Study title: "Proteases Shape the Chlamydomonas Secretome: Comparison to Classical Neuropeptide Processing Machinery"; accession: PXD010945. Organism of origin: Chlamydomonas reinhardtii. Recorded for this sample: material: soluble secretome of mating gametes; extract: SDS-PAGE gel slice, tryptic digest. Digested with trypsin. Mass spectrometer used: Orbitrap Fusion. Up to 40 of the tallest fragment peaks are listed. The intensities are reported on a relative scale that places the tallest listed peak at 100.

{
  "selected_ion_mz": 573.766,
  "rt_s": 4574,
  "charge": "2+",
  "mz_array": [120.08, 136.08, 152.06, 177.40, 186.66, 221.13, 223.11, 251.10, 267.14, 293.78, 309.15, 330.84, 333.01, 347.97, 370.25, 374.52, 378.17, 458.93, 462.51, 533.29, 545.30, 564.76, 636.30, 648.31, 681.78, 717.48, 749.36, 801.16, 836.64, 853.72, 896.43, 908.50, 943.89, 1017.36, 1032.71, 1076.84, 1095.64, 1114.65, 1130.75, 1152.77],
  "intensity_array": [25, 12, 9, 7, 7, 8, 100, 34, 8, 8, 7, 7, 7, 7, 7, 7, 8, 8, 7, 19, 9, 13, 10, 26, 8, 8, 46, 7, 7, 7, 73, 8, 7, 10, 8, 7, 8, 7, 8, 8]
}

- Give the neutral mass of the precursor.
  (m/z − 1.00728) × 2 = 1145.517 Da.

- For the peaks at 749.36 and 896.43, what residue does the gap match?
  Measured gap 147.07 versus residue mass 147.07: a match to phenylalanine (F).

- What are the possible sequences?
  #1 SYFTDMVQR, secure

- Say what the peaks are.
  * 120.08 = imm. F
* 136.08 = imm. Y
* 223.11 = a2
* 251.10 = b2
* 533.29 = y4
* 564.76 = precursor-H2O(2+)
* 648.31 = y5
* 749.36 = y6
* 896.43 = y7